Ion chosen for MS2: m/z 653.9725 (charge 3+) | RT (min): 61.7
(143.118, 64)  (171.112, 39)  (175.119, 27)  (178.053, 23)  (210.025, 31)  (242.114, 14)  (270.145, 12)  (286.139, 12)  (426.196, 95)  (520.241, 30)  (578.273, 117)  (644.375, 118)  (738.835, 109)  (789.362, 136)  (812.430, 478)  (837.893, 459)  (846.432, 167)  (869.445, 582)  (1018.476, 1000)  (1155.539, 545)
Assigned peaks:
y1 +R	175.12
y5	644.38
y7 +SD	846.43
y9 +GD	1018.48
y10 +H	1155.54
y10 2+	578.27
y13 2+ +GTY	738.84
y14 2+ +T	789.36
y15 2+ +P	837.89
b2 +GI	171.11
b3 +D	286.14
a2	143.12
int. PTGTY	520.24
Best candidate: GIDPTGTYHGDSDLQLDR, firm
Theoretical neutral mass: 1958.8970 Da
Error: -0.7 ppm
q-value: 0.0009
Protein match: Tubulin beta chain (TUBB, P07437)
Residues: 29-46
Observed mass: 1958.896 Da
Order not shown by the fragments: G1-I2, G6-Y8, G10-D11, S12-D13, L14-D17

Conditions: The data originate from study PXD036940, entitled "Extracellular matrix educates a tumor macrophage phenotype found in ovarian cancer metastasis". The material is from Homo sapiens. The digest was prepared with trypsin. Spectra from Q Exactive.